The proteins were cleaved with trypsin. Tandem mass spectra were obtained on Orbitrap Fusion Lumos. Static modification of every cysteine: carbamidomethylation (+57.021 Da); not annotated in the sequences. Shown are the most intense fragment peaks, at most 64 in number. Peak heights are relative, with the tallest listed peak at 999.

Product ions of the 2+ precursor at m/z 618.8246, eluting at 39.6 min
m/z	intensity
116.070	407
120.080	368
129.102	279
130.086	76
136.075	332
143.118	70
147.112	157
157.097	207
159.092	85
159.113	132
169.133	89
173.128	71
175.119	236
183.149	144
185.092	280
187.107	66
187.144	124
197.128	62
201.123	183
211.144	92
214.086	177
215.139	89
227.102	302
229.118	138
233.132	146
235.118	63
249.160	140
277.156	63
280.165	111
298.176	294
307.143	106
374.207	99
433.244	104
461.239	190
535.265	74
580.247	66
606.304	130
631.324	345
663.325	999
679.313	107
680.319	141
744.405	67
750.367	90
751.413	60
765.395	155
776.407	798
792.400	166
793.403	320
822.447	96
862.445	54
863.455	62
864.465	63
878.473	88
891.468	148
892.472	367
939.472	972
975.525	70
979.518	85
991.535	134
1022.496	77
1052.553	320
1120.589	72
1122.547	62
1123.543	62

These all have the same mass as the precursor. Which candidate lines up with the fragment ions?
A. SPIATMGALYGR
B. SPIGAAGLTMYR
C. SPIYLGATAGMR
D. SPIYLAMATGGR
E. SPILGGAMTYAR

Best fit: C
b and y ions matched to peaks: 5 for A, 5 for B, 10 for C, 8 for D and 5 for E.

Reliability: 99%
Identified fragments: immonium Y at 136.075; a2 at 157.097; y1 at 175.119; PI-CO internal at 183.149; b2 at 185.092; PI internal at 211.144; IY-CO internal at 249.160; IY internal at 277.156; b3-H2O at 280.165; b3 at 298.176; PIY internal at 374.207; a4 at 433.244; b4 at 461.239; y5 at 535.265; y6 at 606.304; y7 at 663.325; y8 at 776.407; y9 at 939.472; y10 at 1052.553